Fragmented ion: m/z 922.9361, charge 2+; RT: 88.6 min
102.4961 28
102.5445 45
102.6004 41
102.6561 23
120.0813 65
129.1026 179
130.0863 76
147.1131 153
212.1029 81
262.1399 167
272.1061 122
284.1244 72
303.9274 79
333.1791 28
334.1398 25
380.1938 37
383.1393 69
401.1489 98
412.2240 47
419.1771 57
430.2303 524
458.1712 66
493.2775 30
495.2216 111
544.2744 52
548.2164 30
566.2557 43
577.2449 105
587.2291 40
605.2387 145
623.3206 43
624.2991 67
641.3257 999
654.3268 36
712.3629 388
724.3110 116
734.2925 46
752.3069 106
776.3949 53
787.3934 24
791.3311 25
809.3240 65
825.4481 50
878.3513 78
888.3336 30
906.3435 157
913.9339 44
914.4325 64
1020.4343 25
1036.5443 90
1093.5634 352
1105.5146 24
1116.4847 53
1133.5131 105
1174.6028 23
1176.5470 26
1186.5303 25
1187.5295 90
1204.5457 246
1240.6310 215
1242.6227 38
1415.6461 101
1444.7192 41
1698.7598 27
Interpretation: C[+39.9949]KEGFFGNPLAPNPADK, probability 0.75; else another sequence or form, probability 0.25
Precursor neutral mass: 1843.858 Da
Peak identities: {"120.0813": "immonium F", "129.1026": "y1-H2O+", "130.0863": "y1-NH3+", "147.1131": "y1+", "212.1029": "int NP", "262.1399": "y2+", "272.1061": "b2+", "284.1244": "int PAD", "333.1791": "y3+", "334.1398": "int EGF", "380.1938": "int APNP", "383.1393": "b3-H2O+", "401.1489": "b3+", "412.2240": "y4-H2O+", "430.2303": "y4+", "458.1712": "b4+", "493.2775": "int PLAPN", "495.2216": "int PNPAD", "544.2744": "y5+", "577.2449": "a5+", "587.2291": "b5-H2O+", "605.2387": "b5+", "623.3206": "y6-H2O+", "624.2991": "y6-NH3+", "641.3257": "y6+", "712.3629": "y7+", "724.3110": "a6+", "734.2925": "b6-H2O+", "752.3069": "b6+", "787.3934": "y15++", "809.3240": "b7+", "825.4481": "y8+", "906.3435": "b8-NH3+", "913.9339": "precursor-H2O++", "914.4325": "precursor-H2O++ isotope", "1020.4343": "b9+", "1036.5443": "y10+", "1093.5634": "y11+", "1105.5146": "a10+", "1116.4847": "b10-NH3+", "1133.5131": "b10+", "1176.5470": "a11+", "1186.5303": "b11-H2O+", "1187.5295": "b11-NH3+", "1204.5457": "b11+", "1240.6310": "y12+", "1415.6461": "b13+", "1444.7192": "y14+", "1698.7598": "b16+"}

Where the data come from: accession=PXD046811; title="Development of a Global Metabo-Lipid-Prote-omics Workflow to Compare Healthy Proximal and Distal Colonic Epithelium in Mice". The sample was sourced from Mus musculus. Experimental condition: genotype: wild type; health: healthy. Enzyme used for proteolysis: trypsin. Instrument: Q Exactive HF-X, HCD.